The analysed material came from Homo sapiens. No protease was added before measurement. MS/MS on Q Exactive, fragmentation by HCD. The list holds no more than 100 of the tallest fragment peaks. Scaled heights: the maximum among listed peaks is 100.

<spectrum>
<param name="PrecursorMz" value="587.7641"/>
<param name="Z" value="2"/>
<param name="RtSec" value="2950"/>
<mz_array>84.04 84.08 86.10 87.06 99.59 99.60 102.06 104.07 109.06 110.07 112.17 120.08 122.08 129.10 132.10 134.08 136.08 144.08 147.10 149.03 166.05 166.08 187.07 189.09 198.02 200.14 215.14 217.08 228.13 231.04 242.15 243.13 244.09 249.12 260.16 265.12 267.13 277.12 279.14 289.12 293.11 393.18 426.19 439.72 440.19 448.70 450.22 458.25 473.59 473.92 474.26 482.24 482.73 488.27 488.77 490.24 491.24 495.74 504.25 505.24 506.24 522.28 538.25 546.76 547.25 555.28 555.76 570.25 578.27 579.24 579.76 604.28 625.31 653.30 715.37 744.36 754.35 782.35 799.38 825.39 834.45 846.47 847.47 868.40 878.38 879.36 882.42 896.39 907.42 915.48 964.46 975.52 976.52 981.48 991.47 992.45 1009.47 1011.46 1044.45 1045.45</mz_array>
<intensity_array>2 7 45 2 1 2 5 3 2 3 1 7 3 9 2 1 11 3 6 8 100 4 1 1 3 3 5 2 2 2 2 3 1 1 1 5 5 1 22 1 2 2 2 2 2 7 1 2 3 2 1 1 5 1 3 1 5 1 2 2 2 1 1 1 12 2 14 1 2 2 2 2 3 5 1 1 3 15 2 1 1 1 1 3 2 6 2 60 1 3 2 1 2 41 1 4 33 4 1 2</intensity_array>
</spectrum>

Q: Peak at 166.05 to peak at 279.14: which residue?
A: That is a gap of 113.09, so it matches leucine or isoleucine (L/I) (residue mass 113.08).

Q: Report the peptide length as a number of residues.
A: The peptide has 9 residues.

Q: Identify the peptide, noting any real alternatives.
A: YERGFENIM(+15.99) (very strong, 99%)

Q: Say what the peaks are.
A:
  166.05 y1+
  279.14 y2+
  393.18 y3+
  882.42 y7+
  1011.46 y8+
  293.11 b2+
  506.24 b4+
  653.30 b5+
  782.35 b6+
  896.39 b7+
  448.70 b7++
  1009.47 b8+
  505.24 b8++
  215.14 y2-CH4SO+
  878.38 b7-H2O+
  879.36 b7-NH3+
  440.19 b7-NH3++
  991.47 b8-H2O+
  992.45 b8-NH3+
  265.12 a2+
  625.31 a5+
  754.35 a6+
  868.40 a7+
  981.48 a8+
  555.76 parent-CH4SO++
  200.14 internal-NI-CO
  228.13 internal-NI
  244.09 internal-EN
  249.12 internal-FE-CO
  277.12 internal-FE
  490.24 internal-ERGF
  84.04 immonium E-H2O
  86.10 immonium L/I
  87.06 immonium N
  102.06 immonium E
  120.08 immonium F
  136.08 immonium Y

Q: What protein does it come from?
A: Transmembrane protein 214 (TMEM214, Q6NUQ4), residues 60 to 68.

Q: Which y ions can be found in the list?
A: y1, y2, y3, y7 and y8.